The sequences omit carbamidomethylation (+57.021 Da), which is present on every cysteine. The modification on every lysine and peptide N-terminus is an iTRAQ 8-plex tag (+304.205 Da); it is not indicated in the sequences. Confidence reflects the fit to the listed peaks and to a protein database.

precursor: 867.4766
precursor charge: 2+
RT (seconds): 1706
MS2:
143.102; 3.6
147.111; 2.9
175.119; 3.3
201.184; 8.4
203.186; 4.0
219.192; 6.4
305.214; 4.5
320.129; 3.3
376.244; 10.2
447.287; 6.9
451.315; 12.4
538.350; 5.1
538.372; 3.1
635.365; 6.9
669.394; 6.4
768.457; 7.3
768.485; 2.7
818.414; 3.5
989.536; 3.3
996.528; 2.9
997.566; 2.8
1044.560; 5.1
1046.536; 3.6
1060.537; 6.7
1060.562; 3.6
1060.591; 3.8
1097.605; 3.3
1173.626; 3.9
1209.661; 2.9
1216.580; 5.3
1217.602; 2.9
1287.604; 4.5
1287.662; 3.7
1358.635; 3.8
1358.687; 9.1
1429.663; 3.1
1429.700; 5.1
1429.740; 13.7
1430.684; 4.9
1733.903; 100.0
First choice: AAAGDQLEIWAER
Conf.: 0.99
Lower-ranked matches: none close
Mods: only the fixed ones
Calculated monoisotopic mass: 1732.9051 Da
Share of listed intensity explained: 51%
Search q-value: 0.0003
Observed mass: 1732.939 Da
Explained peaks:
* 175.119 = y1
* 305.214 = cleaved tag
* 376.244 = b1
* 447.287 = b2
* 1044.560 = y8
* 1060.562 = b8
* 1173.626 = b9
* 1216.580 = y10
* 1358.687 = y12
* 1733.903 = prec

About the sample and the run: Organism of origin: Arachis hypogaea. Sample details: run type: fraction series; material: shell; extract: high-pH reversed-phase peptide fraction; itraq channels: mixed treatment conditions. The digesting enzyme was trypsin. Acquisition was done on TripleTOF 5600.